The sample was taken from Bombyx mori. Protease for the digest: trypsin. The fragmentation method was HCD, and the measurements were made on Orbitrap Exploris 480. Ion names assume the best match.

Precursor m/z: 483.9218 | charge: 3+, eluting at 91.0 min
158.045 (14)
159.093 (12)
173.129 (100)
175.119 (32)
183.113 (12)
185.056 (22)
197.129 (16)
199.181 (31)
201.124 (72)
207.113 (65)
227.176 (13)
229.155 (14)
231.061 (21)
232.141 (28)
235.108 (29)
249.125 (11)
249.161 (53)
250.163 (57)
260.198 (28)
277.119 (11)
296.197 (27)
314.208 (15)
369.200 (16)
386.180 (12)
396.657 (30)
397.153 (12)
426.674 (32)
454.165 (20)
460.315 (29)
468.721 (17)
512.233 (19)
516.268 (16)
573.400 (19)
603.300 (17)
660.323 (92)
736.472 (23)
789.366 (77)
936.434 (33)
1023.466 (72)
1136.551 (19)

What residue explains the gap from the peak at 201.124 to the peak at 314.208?
The spacing of 113.084 matches leucine or isoleucine (L/I), whose residue mass is 113.084.

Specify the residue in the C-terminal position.
Arginine (R)

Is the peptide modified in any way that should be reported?
None.

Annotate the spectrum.
175.119 = y1 +R, 232.141 = y2 +G, 369.200 = y3 +H, 516.268 = y4 +F, 603.300 = y5 +S, 660.323 = y6 +G, 789.366 = y7 +E, 936.434 = y8 +F, 468.721 = y8^2, 1023.466 = y9 +S, 512.233 = y9^2, 1136.551 = y10 +L, 201.124 = b2 +LS, 314.208 = b3 +I, 386.180 = y7-H2O^2, 183.113 = b2-H2O, 296.197 = b3-H2O, 173.129 = a2, 199.181 = int IL-CO, 207.113 = int SF-CO, 227.176 = int IL, 235.108 = int SF, 249.125 = int FE-CO, 277.119 = int FE

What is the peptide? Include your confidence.
#1 LSILSFEGSFHGR (0.99)

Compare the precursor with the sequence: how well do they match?
Using the theoretical m/z of 483.9210, one obtains an error of +1.6 ppm.